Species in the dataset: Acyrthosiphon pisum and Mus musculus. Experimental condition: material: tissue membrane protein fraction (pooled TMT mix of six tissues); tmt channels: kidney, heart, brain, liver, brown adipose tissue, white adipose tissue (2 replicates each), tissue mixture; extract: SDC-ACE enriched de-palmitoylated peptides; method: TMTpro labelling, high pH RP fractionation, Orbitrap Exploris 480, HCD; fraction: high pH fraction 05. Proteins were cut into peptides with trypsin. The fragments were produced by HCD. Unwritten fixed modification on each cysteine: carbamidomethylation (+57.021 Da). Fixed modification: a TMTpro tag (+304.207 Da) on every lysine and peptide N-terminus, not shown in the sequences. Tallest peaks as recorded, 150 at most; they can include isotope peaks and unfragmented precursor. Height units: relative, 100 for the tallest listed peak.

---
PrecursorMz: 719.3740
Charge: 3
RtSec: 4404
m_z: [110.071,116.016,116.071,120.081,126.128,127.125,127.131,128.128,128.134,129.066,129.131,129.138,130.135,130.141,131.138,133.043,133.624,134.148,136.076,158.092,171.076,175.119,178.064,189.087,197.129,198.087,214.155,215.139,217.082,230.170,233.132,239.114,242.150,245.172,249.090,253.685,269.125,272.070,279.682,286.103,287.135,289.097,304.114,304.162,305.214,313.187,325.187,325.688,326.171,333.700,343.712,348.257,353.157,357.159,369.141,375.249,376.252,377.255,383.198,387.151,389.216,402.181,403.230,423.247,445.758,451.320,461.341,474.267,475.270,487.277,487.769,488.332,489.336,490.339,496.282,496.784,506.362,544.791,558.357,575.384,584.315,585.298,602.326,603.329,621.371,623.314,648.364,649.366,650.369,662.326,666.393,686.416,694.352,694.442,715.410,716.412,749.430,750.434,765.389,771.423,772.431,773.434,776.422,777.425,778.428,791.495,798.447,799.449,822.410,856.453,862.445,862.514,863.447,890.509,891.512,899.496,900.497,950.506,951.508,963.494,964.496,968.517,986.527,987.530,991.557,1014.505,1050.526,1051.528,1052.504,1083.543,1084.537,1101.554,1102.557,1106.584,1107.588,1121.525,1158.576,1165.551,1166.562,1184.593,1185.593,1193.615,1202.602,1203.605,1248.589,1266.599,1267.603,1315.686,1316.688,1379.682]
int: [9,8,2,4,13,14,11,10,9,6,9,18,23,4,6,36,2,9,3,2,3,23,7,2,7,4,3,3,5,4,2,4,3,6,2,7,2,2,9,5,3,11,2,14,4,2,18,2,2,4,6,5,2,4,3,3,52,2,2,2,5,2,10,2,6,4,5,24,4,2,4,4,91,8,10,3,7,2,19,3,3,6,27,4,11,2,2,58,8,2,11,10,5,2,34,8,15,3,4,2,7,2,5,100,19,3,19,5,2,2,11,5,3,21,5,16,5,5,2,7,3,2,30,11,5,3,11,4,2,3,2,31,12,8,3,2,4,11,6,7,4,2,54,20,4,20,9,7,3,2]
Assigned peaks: 777.425 b4; 489.336 b2; 649.366 b3; 1202.602 y11-CH4SO; 376.252 b1; 133.043 immonium C(cam); 715.410 y6; 1101.554 y10-CH4SO; 986.527 y9-CH4SO; 602.326 y5; 474.267 y4; 175.119 y1; 130.135 tag reporter; 890.509 b5; 1266.599 y11; 1203.605 y11-CH4SO+i; 778.428 b4+i; 798.447 y7-CH4SO; 129.138 tag reporter; 899.496 y8-CH4SO; 749.430 a4; 127.125 tag reporter; 304.162 y2; 126.128 tag reporter; 1102.557 y10-CH4SO+i; 1165.551 y10; 621.371 a3; 289.097 int CQ; 862.445 y7; 987.530 y9-CH4SO+i; 1050.526 y9; 127.131 tag reporter; 128.128 tag reporter; 403.230 y3; 129.131 tag reporter; 1267.603 y11+i; 128.134 tag reporter; 134.148 tag reporter; 490.339 b2+i; 650.369 b3+i; 716.412 y6+i; 1106.584 b7; 963.494 y8; 1315.686 y12-CH4SO; 197.129 int IT-H2O; 1166.562 y10+i; 131.138 tag reporter; 585.298 y5-NH3; 991.557 b6; 217.082 int TD; 461.341 a2; 891.512 b5+i; 900.497 y8-CH4SO+i; 799.449 y7-CH4SO+i; 348.257 a1; 862.514 a5; 286.103 int TDS-H2O; 603.329 y5+i; 1051.528 y9+i; 305.214 whole tag; 1248.589 y11-H2O; 130.141 tag reporter; 475.270 y4+i; 584.315 y5-H2O; 215.139 int IT; 1316.688 y12-CH4SO+i; 287.135 y2-NH3; 171.076 int ST-H2O; 863.447 y7+i; 242.150 int QI; 1107.588 b7+i; 964.496 y8+i; 750.434 a4+i; 214.155 int QI-CO; 189.087 int ST; 377.255 b1+i; 402.181 int LCQ; 249.090 int TM(ox); 313.187 int LQA; 158.092 y1-NH3; 1379.682 y12; 304.114 int TDS; 1193.615 b8
Putative peptide: ALCQITDSTM(ox)LQAVER, confident, 99%
Precursor mass error: +3.0 ppm | Cleavages seen: 15 of 15 | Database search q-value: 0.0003 | Source protein: Coatomer subunit gamma-1 (Copg1, Q9QZE5) | Location: 127-142 | Species: Mus musculus